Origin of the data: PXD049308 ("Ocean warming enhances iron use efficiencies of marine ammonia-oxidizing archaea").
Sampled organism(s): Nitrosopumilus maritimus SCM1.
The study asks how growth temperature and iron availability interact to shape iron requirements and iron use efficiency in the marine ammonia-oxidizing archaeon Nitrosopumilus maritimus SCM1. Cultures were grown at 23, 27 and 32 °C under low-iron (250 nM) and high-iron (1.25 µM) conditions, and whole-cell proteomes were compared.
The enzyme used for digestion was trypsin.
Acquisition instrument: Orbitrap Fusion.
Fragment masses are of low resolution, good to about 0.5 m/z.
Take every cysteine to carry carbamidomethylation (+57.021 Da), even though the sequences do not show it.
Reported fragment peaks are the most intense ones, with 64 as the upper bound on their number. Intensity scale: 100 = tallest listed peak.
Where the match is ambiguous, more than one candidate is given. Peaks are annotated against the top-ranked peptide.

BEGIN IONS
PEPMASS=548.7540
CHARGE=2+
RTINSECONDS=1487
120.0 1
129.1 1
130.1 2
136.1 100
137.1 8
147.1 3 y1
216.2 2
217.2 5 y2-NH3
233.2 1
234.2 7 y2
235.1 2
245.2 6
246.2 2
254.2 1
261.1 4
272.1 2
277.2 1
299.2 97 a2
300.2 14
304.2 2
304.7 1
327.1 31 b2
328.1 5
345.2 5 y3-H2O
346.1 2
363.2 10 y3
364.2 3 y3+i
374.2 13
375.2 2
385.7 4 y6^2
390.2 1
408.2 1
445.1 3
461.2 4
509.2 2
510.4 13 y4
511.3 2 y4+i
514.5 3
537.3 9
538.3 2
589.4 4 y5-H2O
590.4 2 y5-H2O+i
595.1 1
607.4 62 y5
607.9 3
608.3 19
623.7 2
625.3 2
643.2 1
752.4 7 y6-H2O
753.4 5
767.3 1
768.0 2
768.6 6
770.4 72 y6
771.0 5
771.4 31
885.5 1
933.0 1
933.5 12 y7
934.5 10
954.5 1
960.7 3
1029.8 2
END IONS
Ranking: {"YYYPFESK": 0.99}
PTMs: none | Formula: C55H69N9O15 | Calculated mass: 1095.4913 Da | Explained intensity: 54% | Bond coverage: 7 of 7 | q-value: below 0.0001 | Organism: Nitrosopumilus maritimus | Measured neutral mass: 1095.493 Da